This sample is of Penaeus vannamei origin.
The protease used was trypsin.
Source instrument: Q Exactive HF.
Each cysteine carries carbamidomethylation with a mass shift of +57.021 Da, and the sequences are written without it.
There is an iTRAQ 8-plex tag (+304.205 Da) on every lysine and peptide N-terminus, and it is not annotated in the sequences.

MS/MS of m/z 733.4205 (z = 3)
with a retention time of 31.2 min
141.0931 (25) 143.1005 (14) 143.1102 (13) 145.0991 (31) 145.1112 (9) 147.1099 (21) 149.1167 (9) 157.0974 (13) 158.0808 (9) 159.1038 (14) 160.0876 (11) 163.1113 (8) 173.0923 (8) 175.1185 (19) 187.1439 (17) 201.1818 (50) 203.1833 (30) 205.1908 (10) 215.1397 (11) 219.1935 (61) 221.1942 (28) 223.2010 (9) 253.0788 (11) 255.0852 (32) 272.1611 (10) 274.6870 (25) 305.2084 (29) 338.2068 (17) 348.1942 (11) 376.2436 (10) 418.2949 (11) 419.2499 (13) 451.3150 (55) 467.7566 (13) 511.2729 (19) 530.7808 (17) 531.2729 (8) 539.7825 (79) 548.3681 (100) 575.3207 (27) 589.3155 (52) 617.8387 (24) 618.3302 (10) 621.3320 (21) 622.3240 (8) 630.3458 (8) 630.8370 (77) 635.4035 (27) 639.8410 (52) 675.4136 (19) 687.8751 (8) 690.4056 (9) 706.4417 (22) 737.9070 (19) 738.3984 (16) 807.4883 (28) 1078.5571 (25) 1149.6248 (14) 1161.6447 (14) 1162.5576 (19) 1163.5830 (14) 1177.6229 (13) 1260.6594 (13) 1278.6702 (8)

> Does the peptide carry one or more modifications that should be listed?
No, nothing to report.

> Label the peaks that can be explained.
451.3150 y1 +K; 548.3681 y2 +P; 274.6870 y2²⁺; 635.4035 y3 +S; 706.4417 y4 +A; 807.4883 y5 +T; 675.4136 b3 +RVD; 338.2068 b3²⁺; 467.7566 b5²⁺ +MQ; 511.2729 b6²⁺ +S; 1078.5571 b7 +G; 539.7825 b7²⁺; 1177.6229 b8 +V; 589.3155 b8²⁺; 1278.6702 b9 +T; 639.8410 b9²⁺; 530.7808 b7-H2O²⁺; 531.2729 b7-NH3²⁺; 1260.6594 b9-H2O; 630.8370 b9-H2O²⁺; 687.8751 b10-NH3²⁺; 737.9070 b11-H2O²⁺; 738.3984 b11-NH3²⁺; 1149.6248 a8; 157.0974 internal GV; 173.0923 internal TA; 187.1439 internal TI-CO; 215.1397 internal TI

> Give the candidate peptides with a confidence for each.
RVDMQSGVTITASPK
Est. probability: 0.99

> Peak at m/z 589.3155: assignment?
The peak at m/z 589.3155 is the ion b8²⁺, which here means the first 8 residues (RVDMQSGV), charge 2+.